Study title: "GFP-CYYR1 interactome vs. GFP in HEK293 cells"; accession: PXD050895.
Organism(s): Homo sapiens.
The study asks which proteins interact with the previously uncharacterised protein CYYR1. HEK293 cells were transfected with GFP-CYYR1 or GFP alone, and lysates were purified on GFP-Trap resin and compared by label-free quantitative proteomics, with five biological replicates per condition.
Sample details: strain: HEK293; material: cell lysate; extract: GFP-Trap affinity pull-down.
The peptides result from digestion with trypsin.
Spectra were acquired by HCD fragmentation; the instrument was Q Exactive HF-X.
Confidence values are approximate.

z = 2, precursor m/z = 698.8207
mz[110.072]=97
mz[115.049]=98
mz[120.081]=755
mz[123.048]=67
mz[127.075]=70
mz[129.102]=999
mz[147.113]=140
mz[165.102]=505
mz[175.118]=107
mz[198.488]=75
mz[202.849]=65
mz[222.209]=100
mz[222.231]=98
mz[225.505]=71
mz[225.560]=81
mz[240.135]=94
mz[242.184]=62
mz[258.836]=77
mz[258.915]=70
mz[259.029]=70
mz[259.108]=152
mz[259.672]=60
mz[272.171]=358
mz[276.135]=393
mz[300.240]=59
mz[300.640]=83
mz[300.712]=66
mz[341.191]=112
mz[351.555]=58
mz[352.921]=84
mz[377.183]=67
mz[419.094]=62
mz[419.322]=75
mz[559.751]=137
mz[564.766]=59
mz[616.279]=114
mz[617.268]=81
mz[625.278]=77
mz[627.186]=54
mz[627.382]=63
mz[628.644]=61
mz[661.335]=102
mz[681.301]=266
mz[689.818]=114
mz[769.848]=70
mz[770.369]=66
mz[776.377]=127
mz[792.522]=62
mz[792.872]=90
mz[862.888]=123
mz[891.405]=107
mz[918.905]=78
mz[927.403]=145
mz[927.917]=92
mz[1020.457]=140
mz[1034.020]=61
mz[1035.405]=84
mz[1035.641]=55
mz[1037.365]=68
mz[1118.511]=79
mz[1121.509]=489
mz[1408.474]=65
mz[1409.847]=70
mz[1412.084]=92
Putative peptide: FQTEDDARTGEK - 99%
PTMs: none; Calculated monoisotopic mass: 1395.6266 Da; Mass error: +0.2 ppm; Share of listed intensity explained: 43%; Cleavages seen: 6 of 11; Protein match: Protein scribble homolog (SCRIB, Q14160); Location: 398-409; Order not fixed by the main ion series: D6-E11
Annotated peaks:
147.113  y1
776.377  y7
891.405  y8
1020.457  y9
1121.509  y10
625.278  y11++
276.135  b2
377.183  b3
129.102  y1-H2O
616.279  y11-H2O++
259.108  b2-NH3
689.818  prec-H2O++
120.081  F immonium